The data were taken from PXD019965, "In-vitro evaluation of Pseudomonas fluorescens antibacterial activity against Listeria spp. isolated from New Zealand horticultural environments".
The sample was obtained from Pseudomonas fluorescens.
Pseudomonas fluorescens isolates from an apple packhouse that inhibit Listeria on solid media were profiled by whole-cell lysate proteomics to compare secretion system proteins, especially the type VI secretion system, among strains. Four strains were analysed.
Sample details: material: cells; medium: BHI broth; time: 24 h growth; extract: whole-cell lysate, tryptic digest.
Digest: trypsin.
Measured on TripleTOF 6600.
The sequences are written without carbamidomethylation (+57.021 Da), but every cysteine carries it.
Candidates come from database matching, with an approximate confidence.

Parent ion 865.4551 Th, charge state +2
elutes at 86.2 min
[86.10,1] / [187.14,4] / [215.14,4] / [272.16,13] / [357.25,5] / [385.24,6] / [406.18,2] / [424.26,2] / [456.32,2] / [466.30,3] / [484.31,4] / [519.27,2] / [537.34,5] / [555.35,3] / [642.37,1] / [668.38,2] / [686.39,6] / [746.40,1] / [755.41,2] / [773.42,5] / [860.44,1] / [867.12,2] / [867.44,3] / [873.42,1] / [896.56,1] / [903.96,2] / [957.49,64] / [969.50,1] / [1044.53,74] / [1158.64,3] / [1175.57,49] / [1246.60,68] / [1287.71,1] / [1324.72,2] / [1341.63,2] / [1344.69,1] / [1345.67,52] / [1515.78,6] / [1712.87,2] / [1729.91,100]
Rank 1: TLGIVAMSPNNLICAR
Chance of being right: 0.99
Runners-up: none
Mods: only the fixed ones | Elemental formula: C73H128N22O22S2 | Calculated monoisotopic mass: 1728.9015 Da | Precursor error: -3.4 ppm | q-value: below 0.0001 | Order not fixed by the main ion series: T1-L2, N11-L12, C14-R16
Assignments:
* 406.18 = y3 +CAR
* 519.27 = y4 +I
* 746.40 = y6 +NL
* 860.44 = y7 +N
* 957.49 = y8 +P
* 1044.53 = y9 +S
* 1175.57 = y10 +M
* 1246.60 = y11 +A
* 1345.67 = y12 +V
* 1515.78 = y14 +GI
* 215.14 = b2 +TL
* 272.16 = b3 +G
* 385.24 = b4 +I
* 484.31 = b5 +V
* 555.35 = b6 +A
* 686.39 = b7 +M
* 773.42 = b8 +S
* 1324.72 = b13
* 466.30 = b5-H2O
* 537.34 = b6-H2O
* 668.38 = b7-H2O
* 755.41 = b8-H2O
* 187.14 = a2
* 357.25 = a4
* 456.32 = a5
* 1729.91 = precursor
* 86.10 = imm(L/I)